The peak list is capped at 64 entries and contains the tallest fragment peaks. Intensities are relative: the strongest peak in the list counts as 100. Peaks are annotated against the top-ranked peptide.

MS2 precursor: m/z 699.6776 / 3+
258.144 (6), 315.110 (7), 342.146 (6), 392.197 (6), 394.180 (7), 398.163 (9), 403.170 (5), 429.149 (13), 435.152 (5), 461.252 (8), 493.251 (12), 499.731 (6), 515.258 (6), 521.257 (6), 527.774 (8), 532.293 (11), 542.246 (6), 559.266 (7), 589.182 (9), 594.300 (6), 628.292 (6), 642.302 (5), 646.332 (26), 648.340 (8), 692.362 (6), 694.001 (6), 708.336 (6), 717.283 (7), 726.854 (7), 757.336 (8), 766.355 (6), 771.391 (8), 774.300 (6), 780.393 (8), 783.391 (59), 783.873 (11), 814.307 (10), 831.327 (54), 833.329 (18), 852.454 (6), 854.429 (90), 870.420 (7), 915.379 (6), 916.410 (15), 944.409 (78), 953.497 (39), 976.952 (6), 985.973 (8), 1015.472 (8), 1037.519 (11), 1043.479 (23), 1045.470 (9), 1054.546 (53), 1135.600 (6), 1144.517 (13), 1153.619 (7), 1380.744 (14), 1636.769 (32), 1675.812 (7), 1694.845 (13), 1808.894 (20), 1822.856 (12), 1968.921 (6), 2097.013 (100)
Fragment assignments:
ion	m/z
y3	461.252
y4	532.293
y5	646.332
y6	783.391
y6^2+	392.197
y7	854.429
y8	953.497
y9	1054.546
y9^2+	527.774
y10	1153.619
y13	1380.744
y16	1694.845
y18	1808.894
y19	1968.921
b7	717.283
b8	774.300
b9	831.327
b10	944.409
b11	1043.479
b12	1144.517
b17	1636.769
b18	1822.856
y2-NH3	258.144
y4-NH3	515.258
y9-NH3	1037.519
y10-H2O	1135.600
b9-NH3	814.307
a10	916.410
precursor-NH3^3+	694.001
precursor	2097.013
int(PGC[Carbamidomethyl])	315.110
Putative peptide: KC[Carbamidomethyl]GGPGC[Carbamidomethyl]GGLVTVAHNAWQK, confident
Mods: carbamidomethylation on C2 and carbamidomethylation on C7 | Mass error: +3.1 ppm | Bond coverage: 15 of 19 | Protein: Laminin subunit beta-1 (LAMB1, P07942) | Protein's organism: Homo sapiens | Measured neutral mass: 2096.011 Da

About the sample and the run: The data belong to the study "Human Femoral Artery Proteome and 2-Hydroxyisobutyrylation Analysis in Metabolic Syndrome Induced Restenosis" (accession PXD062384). Sample species: Homo sapiens. Digestion protease: trypsin. Data acquired on timsTOF Pro. The software merged each recognised isotope cluster into one peak at charge 1.